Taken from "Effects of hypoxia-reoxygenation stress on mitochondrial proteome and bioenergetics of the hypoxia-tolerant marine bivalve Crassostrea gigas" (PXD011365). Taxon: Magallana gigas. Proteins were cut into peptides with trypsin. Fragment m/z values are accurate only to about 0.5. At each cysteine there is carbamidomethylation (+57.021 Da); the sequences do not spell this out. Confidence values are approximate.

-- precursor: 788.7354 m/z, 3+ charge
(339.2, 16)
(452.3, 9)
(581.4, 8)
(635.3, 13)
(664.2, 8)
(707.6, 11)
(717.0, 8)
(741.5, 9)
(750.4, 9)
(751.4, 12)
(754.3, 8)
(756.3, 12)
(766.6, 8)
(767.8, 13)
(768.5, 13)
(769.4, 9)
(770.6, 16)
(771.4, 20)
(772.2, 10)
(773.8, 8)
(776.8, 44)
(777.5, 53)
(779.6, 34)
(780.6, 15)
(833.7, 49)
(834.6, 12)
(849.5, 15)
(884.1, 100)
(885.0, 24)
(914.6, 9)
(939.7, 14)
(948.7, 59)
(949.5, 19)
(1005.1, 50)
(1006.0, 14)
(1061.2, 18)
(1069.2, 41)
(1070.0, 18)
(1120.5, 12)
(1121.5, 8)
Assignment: QVQLETSPPTYASIVDSESGKK (high, 90%)
Formula: C102H166N26O38; Matched intensity: 51%; Bond coverage: 10 of 21; Observed mass: 2363.184 Da
What each peak is:
mz,ion
339.2,b3-NH3
452.3,b4-NH3
581.4,b5-NH3
635.3,y6
741.5,y14 2+
750.4,y7
768.5,b7-H2O
833.7,y16 2+
849.5,y8
884.1,y17 2+
939.7,y18-H2O 2+
948.7,y18 2+
1005.1,y19 2+
1069.2,y20 2+
1120.5,y11
1121.5,y11 isotope